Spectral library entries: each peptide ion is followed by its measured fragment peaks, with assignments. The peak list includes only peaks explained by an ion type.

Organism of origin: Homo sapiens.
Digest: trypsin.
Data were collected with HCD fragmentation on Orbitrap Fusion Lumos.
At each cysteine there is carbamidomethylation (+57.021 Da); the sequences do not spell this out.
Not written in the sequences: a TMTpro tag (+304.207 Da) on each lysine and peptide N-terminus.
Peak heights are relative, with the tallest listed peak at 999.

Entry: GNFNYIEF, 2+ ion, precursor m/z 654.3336
120.0808 | 312 imm. F
136.0757 | 479 imm. Y
166.0861 | 126 y1
215.1387 | 54 int(IE-CO)
243.1336 | 53 int(IE)
262.1183 | 36 int(NF)
277.1180 | 330 y2-H2O
295.1285 | 12 y2
305.2139 | 20 tag ion
362.2357 | 49 b1
448.2838 | 15 a2
476.2787 | 320 b2
595.3519 | 60 a3
623.3469 | 274 b3
709.3947 | 75 a4
720.3625 | 24 b4-NH3
737.3894 | 999 b4
872.4575 | 257 a5
883.4266 | 18 b5-NH3
900.4522 | 508 b5
985.5413 | 28 a6
1013.5359 | 35 b6
How sure: 99%

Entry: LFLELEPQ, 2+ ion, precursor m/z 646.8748
147.0763 | 183 y1
227.1022 | 85 y2-NH3
244.1289 | 999 y2
305.2143 | 33 tag ion
390.3033 | 53 a1
418.2986 | 167 b1
565.3669 | 209 b2
650.4561 | 33 a3
678.4516 | 166 b3
779.4971 | 30 a4
807.4943 | 376 b4
892.5857 | 31 a5
920.5781 | 148 b5
1049.6210 | 139 b6
How sure: 99%

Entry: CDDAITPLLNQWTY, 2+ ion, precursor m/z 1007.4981
136.0756 | 30 imm. Y
159.0915 | 172 imm. W
283.1281 | 59 y2
305.2143 | 64 tag ion
312.1913 | 70 int(ITP)
324.2277 | 62 int(PLL)
356.1926 | 59 int(LNQ)
429.1877 | 85 int(NQW)
438.2706 | 128 int(PLLN)
465.2453 | 60 b1
566.3292 | 120 int(PLLNQ)
579.2529 | 26 y4-H2O
580.2720 | 119 b2
693.2979 | 30 y5-H2O
695.2990 | 424 b3
738.3429 | 59 a4
766.3360 | 676 b4
851.4247 | 183 a5
879.4203 | 887 b5
952.4725 | 43 a6
962.4569 | 449 b6-H2O
980.4677 | 999 b6
1034.5308 | 43 y8
1077.5179 | 43 b7
1162.6101 | 93 a8
1190.6039 | 338 b8
1303.6859 | 82 b9
1417.7280 | 46 b10
How sure: 99%

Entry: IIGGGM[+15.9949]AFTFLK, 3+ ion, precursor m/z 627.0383
120.0807 | 554 imm. F
172.0712 | 13 int(GGG)
191.0845 | 17 int(M[+15.9949]A-CO)
219.0798 | 15 int(M[+15.9949]A)
221.1279 | 165 int(FT-CO)
231.1124 | 68 int(FT-H2O)
249.1230 | 90 int(FT)
262.0854 | 18 int(GGM[+15.9949])
285.1553 | 13 int(IGGG)
302.1494 | 108 int(AFT-H2O)
305.2140 | 58 tag ion
319.1068 | 52 int(GGGM[+15.9949])
320.1598 | 39 int(AFT)
378.1805 | 12 int(FTF-H2O)
390.3031 | 68 a1
396.1906 | 10 int(FTF)
418.2984 | 252 b1
451.3198 | 825 y1
471.2933 | 14 y5-H2O++
503.3885 | 18 a2
531.3827 | 227 b2
564.4039 | 648 y2
588.4042 | 75 b3
645.4254 | 86 b4
674.4518 | 18 a5
702.4470 | 999 b5
711.4728 | 293 y3
785.4837 | 91 b6-CH4SO
812.5201 | 263 y4
849.4824 | 255 b6
856.5214 | 82 b7-CH4SO
892.5251 | 36 a7
920.5190 | 313 b7
941.5778 | 20 y5-H2O
959.5871 | 44 y5
1003.5893 | 22 b8-CH4SO
1039.5930 | 13 a8
1067.5868 | 30 b8
1150.6256 | 36 b9-H2O
1151.6277 | 44 b9-H2O iso1
1168.6376 | 11 b9
1169.6401 | 12 b9 iso1
How sure: 99%

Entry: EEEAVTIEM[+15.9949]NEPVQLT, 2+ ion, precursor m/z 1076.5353
325.1865 | 712 int(PVQ)
326.1707 | 109 int(EPV)
343.1971 | 196 y3-H2O
361.2076 | 108 y3
373.1171 | 84 int(EM[+15.9949]N-H2O)
391.1273 | 102 int(EM[+15.9949]N)
434.2570 | 109 b1
438.2702 | 217 int(PVQL)
520.1697 | 85 int(EM[+15.9949]NE)
540.3020 | 53 y5-NH3
557.3284 | 194 y5
563.2994 | 103 b2
692.3417 | 249 b3
735.3851 | 55 a4
763.3784 | 549 b4
834.4523 | 81 a5
862.4470 | 999 b5
945.4838 | 377 b6-H2O
963.4937 | 709 b6
1058.5680 | 429 b7-H2O
1205.6200 | 407 b8
1288.6567 | 75 b9-CH4SO
1352.6543 | 82 b9
1402.7000 | 52 b10-CH4SO
1466.6989 | 71 b10
1531.7437 | 111 b11-CH4SO
1595.7410 | 205 b11
How sure: 99%

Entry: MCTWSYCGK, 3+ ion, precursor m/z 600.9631
136.0758 | 619 imm. Y
159.0916 | 539 imm. W
226.1633 | 17 y1++
254.6744 | 19 y2++
260.1392 | 20 int(TW-CO)
288.1342 | 19 int(TW)
305.2143 | 115 tag ion
324.1011 | 38 int(YC)
334.6899 | 239 y3++
408.2600 | 40 a1
416.2213 | 15 y4++
436.2552 | 301 b1
451.3202 | 263 y1
508.3416 | 999 y2
568.2908 | 52 a2
596.2856 | 312 b2
650.3615 | 15 y3-H2O
651.3459 | 24 y3-NH3
668.3720 | 649 y3
669.3380 | 110 a3
679.3230 | 159 b3-H2O
697.3332 | 610 b3
831.4350 | 209 y4
855.4167 | 129 a4
865.4021 | 32 b4-H2O
883.4119 | 153 b4
900.4570 | 16 y5-H2O
918.4667 | 169 y5
942.4495 | 56 a5
952.4333 | 423 b5-H2O
970.4440 | 230 b5
1105.5126 | 28 a6
1115.4963 | 36 b6-H2O
1133.5063 | 21 b6
How sure: 99%